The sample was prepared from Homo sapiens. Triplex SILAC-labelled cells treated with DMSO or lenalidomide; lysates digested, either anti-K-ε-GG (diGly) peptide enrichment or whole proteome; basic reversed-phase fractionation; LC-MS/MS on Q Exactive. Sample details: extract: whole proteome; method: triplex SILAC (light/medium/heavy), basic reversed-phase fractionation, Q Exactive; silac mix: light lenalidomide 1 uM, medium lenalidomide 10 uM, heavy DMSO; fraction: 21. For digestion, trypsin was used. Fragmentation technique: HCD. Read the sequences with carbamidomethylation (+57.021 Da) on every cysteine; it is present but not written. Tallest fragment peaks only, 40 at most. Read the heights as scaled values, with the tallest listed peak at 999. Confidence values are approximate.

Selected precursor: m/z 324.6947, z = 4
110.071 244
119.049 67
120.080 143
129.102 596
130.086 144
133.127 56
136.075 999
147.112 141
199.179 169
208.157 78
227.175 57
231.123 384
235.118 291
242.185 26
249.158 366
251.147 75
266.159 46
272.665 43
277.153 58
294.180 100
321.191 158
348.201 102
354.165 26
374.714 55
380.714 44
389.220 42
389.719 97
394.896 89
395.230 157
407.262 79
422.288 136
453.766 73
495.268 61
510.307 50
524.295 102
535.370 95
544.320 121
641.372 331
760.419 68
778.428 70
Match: IYIKHPHLFK
Est. probability: 0.99
Mods: none | Chemical formula: C65H98N16O12 | Calculated monoisotopic mass: 1294.7550 Da | Bonds covered: 9 of 9 | From protein: Deoxynucleotidyltransferase terminal-interacting protein 1 (DNTTIP1, Q9H147)
Fragment annotation: [(110.071, "Imm-H"), (120.080, "Imm-F"), (129.102, "y1-H2O"), (130.086, "y1-NH3"), (136.075, "Imm-Y"), (147.112, "y1"), (235.118, "int HP"), (242.185, "int IK"), (249.158, "a2"), (251.147, "int HL"), (266.159, "int KH"), (272.665, "y4 2+"), (277.153, "b2"), (294.180, "y2"), (321.191, "y5 2+"), (348.201, "int PHL"), (389.719, "y6 2+"), (394.896, "y9 3+"), (407.262, "y3"), (453.766, "y7 2+"), (495.268, "int PHLF"), (510.307, "y8 2+"), (544.320, "y4"), (641.372, "y5"), (778.428, "y6")]